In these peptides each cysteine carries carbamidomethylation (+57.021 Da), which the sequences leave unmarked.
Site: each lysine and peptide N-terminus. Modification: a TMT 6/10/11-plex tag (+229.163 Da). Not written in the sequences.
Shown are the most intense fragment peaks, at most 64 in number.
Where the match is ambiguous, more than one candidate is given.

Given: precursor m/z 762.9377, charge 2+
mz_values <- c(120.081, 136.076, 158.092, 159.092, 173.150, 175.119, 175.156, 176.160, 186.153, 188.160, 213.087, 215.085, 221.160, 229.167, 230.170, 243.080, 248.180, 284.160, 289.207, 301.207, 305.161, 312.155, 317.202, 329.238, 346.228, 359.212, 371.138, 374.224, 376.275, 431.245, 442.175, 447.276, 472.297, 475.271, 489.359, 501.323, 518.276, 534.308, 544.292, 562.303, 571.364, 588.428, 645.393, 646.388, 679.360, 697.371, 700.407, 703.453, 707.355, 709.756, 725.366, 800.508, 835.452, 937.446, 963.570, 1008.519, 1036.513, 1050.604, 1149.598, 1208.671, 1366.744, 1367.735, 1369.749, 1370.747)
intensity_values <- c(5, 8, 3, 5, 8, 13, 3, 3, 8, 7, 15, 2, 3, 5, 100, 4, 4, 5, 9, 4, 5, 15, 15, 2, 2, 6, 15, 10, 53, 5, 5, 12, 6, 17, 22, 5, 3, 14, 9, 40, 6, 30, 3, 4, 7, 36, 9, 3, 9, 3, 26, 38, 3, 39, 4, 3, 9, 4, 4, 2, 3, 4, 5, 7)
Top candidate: SGTSYPDVLK [0.99]
Mods: only the fixed ones
Chemical formula: C63[13C]8H115N13[15N]2O21
Mass error: +0.5 ppm
Explained intensity: 75%
Bond coverage: 9 of 9
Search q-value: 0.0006
Source protein: Serine protease 1 (PRSS1, P00760)
Organism: Bos taurus
Termini: one end was not made by the enzyme
Labelled peaks: imm. Y 136.08; PD internal 213.09; cleaved tag 230.17; a(1) 289.21; PDV internal 312.16; b(1) 317.20; a(2) 346.23; b(2) 374.22; y(1) 376.28; a(3) 447.28; b(3) 475.27; y(2) 489.36; a(4) 534.31; b(4)-H2O 544.29; b(4) 562.30; y(3) 588.43; a(5) 697.37; y(4) 703.45; b(5)-H2O 707.36; b(5) 725.37; y(5) 800.51; b(7) 937.45; y(6) 963.57; a(8) 1008.52; b(8) 1036.51; y(7) 1050.60; b(9) 1149.60; y(9) 1208.67

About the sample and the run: The sample under study is from Mus musculus. Recorded for this sample: material: liver. The digesting enzyme was trypsin. The data come from Q Exactive HF.